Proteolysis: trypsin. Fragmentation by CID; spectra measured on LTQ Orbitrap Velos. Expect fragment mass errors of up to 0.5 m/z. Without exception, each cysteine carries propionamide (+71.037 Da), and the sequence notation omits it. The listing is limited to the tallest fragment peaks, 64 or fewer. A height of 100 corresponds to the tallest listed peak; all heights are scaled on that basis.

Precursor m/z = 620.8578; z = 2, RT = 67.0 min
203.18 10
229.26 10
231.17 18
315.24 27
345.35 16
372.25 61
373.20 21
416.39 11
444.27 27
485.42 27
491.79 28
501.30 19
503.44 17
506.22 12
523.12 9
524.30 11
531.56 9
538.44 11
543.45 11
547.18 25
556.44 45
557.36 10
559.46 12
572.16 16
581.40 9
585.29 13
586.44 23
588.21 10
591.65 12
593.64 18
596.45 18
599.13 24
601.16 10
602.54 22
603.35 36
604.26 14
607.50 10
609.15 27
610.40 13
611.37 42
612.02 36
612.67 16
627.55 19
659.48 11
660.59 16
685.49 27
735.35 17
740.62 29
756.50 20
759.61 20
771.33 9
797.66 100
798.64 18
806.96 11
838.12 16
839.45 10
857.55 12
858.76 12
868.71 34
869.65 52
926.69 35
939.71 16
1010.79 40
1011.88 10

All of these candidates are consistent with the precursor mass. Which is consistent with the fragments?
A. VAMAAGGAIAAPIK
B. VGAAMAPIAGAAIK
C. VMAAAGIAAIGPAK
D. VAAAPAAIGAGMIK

Candidate C.

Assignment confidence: secure, 99%
Ions assigned: 203.18 -> a2 | 231.17 -> b2 | 315.24 -> y3 | 345.35 -> a4 | 372.25 -> y4 | 416.39 -> a5 | 444.27 -> b5 | 485.42 -> y5 | 501.30 -> b6 | 538.44 -> y6-H2O | 556.44 -> y6 | 557.36 -> y6 iso1 | 596.45 -> b7-H2O | 611.37 -> precursor-H2O^2 | 627.55 -> y7 | 685.49 -> b8 | 740.62 -> y8 | 756.50 -> b9 | 797.66 -> y9 | 798.64 -> y9 iso1 | 868.71 -> y10 | 869.65 -> b10 | 926.69 -> b11 | 939.71 -> y11 | 1010.79 -> y12 | 1011.88 -> y12 iso1